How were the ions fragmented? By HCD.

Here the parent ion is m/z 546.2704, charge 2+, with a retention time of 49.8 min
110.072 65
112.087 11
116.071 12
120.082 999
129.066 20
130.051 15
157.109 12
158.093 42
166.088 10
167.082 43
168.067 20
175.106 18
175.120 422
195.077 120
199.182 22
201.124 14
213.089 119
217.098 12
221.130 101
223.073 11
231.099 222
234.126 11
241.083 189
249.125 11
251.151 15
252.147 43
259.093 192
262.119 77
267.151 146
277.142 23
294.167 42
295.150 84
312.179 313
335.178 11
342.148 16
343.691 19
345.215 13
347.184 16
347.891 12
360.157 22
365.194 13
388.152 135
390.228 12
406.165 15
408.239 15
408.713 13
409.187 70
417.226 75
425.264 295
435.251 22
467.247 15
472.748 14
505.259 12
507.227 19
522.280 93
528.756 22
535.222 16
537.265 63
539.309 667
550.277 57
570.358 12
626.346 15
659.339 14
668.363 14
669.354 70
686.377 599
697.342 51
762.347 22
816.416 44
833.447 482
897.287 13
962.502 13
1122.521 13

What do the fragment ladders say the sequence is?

The precursor appears at m/z 546.2704 with charge 2+; its neutral mass is 1090.526 Da.

y ions in order from the C-terminus, measured from water plus a proton (19.018):
y1 175.120: +156.102 = R
y2 312.179: +137.059 = H
y3 425.264: +113.085 = L/I
y4 539.309: +114.045 = N
y5 686.377: +147.068 = F
y6 833.447: +147.070 = F
MH+ - last y ion: 258.09 = a gap consistent with E + E

In the b series, reading runs from the N-terminus and begins at a proton (1.007):
b2 259.093: +258.086 = a gap consistent with E + E
b3 406.165: +147.072 = F

That gives <gap 258.086>FFNLHR; these steps do not settle the rest. Mass does not tell L from I, so L stands for either.

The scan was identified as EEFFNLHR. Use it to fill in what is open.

258.086: EE, 258.085 by calculation
The whole peptide comes to 1090.520 Da, against 1090.526 measured.

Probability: 99%
Ions assigned:
120.082 F immonium
539.309 y4
686.377 y5
833.447 y6
175.120 y1
312.179 y2
425.264 y3
231.099 a2
259.093 b2
241.083 b2-18
388.152 b3-18
522.280 y4-17
295.150 y2-17
262.119 int. FN
417.226 y6^2
669.354 y5-17
409.187 int. FFN
110.072 H immonium
537.265 prec-18^2
816.416 y6-17
294.167 y2-18
158.093 y1-17
762.347 b6-18
343.691 y5^2
535.222 b4-18
251.151 int. LH
408.239 y3-17
406.165 b3
472.748 y7-18^2
365.194 int. NLH
408.713 y6-17^2
157.109 y1-18
234.126 int. FN-28
335.178 y5-17^2
112.087 R-17 immonium